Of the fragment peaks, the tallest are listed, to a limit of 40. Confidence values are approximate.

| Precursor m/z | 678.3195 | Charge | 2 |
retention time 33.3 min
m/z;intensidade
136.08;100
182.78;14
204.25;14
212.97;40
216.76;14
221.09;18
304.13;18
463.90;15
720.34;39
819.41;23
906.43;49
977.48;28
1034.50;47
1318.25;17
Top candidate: GTYGASVSDEELK (probable)
Mass error: -0.6 ppm | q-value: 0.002 | Protein's organism: Bos taurus | Measured neutral mass: 1354.624 Da | Peptide ends: one end was not made by the enzyme | Order taken from the database: G1-Y3, S8-K13
Fragment ions: y(6) (720.34) | y(7) (819.41) | y(8) (906.43) | y(9) (977.48) | y(10) (1034.50) | b(3)-H2O (304.13) | YG internal (221.09) | imm Y (136.08)

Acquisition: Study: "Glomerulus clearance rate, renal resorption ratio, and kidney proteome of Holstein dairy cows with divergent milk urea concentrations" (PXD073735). The sample derives from Bos taurus. Recorded for this sample: strain: German Holstein; material: kidney cortex and medulla; medium: total mixed ration, 15% crude protein. Proteins were digested with trypsin. Spectra were acquired on Q Exactive HF.